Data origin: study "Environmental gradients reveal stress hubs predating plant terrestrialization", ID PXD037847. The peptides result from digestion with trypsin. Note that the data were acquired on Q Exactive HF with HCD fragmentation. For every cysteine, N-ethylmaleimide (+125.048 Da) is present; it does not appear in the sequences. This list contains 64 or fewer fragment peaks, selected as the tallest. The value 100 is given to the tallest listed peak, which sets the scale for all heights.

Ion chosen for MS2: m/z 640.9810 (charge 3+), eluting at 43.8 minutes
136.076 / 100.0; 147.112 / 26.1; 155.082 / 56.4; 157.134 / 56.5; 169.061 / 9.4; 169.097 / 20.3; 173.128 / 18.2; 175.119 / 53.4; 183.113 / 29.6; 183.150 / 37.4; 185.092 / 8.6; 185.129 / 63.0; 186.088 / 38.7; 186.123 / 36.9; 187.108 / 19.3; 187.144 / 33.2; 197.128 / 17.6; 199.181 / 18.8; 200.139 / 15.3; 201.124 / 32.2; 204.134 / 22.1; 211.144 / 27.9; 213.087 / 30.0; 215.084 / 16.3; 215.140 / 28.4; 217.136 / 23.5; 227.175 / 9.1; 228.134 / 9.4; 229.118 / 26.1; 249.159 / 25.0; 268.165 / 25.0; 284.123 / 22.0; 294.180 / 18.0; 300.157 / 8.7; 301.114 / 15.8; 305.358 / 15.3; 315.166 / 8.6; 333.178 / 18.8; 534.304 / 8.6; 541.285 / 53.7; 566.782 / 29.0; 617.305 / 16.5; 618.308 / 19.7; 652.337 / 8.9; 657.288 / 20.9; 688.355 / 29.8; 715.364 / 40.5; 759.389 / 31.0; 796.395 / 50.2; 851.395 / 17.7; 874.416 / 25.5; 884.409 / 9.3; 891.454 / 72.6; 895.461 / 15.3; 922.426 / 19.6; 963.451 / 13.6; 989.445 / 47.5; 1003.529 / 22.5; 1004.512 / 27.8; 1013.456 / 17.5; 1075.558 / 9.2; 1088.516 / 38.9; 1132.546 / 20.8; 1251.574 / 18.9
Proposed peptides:
1. LASVADLYVN(deam)DAFGTAHR	0.99
Elemental formula: C85H129N23O28 | Intensity explained: 31% | Bonds covered: 9 of 17 | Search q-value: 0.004 | Order not fixed by the main ion series: L1-A2, S3-L7, G14-H17
Assigned peaks:
136.08 → Y immonium
157.13 → a2
175.12 → y1
185.13 → b2
300.16 → int. ADL
541.29 → y5
688.36 → y6
759.39 → y7
874.42 → y8
989.45 → y9
1088.52 → y10
1251.57 → y11